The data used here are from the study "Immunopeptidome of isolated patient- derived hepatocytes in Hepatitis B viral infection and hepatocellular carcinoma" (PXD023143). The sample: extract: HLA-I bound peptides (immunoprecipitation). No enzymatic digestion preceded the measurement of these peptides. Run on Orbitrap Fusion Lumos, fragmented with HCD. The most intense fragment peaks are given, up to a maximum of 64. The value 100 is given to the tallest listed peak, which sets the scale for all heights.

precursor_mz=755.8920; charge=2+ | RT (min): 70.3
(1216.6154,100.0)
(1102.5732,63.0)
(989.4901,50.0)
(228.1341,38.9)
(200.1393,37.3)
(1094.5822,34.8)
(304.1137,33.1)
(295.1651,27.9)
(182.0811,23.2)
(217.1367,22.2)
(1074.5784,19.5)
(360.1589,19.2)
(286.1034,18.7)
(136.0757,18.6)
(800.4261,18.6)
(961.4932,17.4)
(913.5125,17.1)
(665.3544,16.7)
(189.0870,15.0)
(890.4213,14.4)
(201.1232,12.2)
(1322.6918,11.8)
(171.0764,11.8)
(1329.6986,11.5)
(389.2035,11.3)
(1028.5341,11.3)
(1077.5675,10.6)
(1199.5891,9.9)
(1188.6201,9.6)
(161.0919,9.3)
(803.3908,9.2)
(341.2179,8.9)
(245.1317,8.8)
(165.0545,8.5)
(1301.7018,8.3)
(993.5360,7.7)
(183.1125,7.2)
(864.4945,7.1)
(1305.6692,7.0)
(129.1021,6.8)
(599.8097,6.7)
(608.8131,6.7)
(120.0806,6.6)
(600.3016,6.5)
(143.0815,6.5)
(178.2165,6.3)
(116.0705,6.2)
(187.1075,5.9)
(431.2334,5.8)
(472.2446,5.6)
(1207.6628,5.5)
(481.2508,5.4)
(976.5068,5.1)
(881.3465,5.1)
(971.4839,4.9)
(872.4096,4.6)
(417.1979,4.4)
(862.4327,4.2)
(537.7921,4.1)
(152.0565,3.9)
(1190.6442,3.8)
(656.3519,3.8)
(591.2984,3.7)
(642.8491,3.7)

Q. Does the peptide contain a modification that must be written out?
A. No, none to report.

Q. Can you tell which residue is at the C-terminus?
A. Y, that is, tyrosine.

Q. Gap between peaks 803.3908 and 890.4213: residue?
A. The spacing of 87.0305 matches serine (S), whose residue mass is 87.0320.

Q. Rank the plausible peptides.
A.
  STDITERSVLNLY, probability 0.99

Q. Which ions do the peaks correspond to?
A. 182.0811 is y1, 295.1651 is y2, 864.4945 is y7, 993.5360 is y8, 1094.5822 is y9, 1207.6628 is y10, 1322.6918 is y11, 189.0870 is b2, 304.1137 is b3, 417.1979 is b4, 803.3908 is b7, 890.4213 is b8, 989.4901 is b9, 1102.5732 is b10, 1216.6154 is b11, 608.8131 is b11(2+), 1329.6986 is b12, 665.3544 is b12(2+), 976.5068 is y8-NH3, 1190.6442 is y10-NH3, 1305.6692 is y11-NH3, 171.0764 is b2-H2O, 286.1034 is b3-H2O, 872.4096 is b8-H2O, 971.4839 is b9-H2O, 1199.5891 is b11-NH3, 599.8097 is b11-H2O(2+), 600.3016 is b11-NH3(2+), 656.3519 is b12-H2O(2+), 161.0919 is a2, 389.2035 is a4, 961.4932 is a9, 1074.5784 is a10, 1188.6201 is a11, 1301.7018 is a12, 187.1075 is internal-SV, 200.1393 is internal-LN-CO, 228.1341 is internal-LN, 341.2179 is internal-LNL, 136.0757 is imm Y